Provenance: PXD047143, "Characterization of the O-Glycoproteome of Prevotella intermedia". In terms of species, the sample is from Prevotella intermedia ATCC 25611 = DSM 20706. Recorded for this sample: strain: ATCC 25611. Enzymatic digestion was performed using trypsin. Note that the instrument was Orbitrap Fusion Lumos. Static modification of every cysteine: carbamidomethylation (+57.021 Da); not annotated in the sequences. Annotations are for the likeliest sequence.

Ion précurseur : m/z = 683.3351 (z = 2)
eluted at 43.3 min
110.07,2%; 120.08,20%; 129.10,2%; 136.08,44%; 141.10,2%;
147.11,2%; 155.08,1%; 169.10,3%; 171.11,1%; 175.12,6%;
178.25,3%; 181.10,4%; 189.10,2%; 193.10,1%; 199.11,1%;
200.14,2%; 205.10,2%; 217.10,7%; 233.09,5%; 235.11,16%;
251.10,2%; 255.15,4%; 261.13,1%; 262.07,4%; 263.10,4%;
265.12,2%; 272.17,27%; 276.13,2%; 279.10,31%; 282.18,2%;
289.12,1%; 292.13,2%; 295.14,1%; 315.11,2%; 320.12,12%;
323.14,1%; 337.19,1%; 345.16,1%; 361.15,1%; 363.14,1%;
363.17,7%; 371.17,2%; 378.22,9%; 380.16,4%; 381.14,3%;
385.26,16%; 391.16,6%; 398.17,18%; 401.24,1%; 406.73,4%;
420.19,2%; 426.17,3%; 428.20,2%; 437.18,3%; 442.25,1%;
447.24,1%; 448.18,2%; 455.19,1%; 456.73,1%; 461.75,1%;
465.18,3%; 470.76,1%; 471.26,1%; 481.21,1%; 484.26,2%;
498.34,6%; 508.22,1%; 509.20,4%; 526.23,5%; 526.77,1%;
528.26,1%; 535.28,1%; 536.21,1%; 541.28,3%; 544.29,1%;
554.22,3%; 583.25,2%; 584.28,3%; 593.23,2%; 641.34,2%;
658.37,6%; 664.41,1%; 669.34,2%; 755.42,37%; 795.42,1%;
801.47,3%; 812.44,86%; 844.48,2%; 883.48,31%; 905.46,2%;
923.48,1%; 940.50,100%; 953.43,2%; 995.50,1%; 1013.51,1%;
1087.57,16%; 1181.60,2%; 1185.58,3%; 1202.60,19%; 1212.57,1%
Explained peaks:
175.12 y1 +R
272.17 y2 +P
385.26 y3 +L
498.34 y4 +I
658.37 y5 +C
755.42 y6 +P
378.22 y6++
812.44 y7 +G
406.73 y7++
883.48 y8 +A
442.25 y8++
940.50 y9 +G
470.76 y9++
1087.57 y10 +F
544.29 y10++
1202.60 y11 +N[Deamidated]
279.10 b2 +YN[Deamidated]
426.17 b3 +F
554.22 b5 +GA
255.15 y2-NH3
641.34 y5-NH3
795.42 y7-NH3
923.48 y9-NH3
1185.58 y11-NH3
262.07 b2-NH3
465.18 b4-H2O
536.21 b5-H2O
593.23 b6-H2O
251.10 a2
398.17 a3
526.23 a5
155.08 internal GP
205.10 internal FG
235.11 internal N[Deamidated]F-CO
263.10 internal N[Deamidated]F
276.13 internal FGA
315.11 internal GPC
320.12 internal N[Deamidated]FG
371.17 internal PCI
391.16 internal N[Deamidated]FGA
428.20 internal GPCI
484.26 internal PCIL
120.08 immonium F
136.08 immonium Y
471.26 y9++ 13C
Proposed peptide: YN[Deamidated]FGAGPCILPR - 99%
Calculated mass: 1364.6547 Da
Share of listed intensity explained: 83%
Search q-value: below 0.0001
Source protein: Phosphoserine aminotransferase (serC, A0A2D3L5L3)
Residues: 4-15
Protein's organism: Prevotella intermedia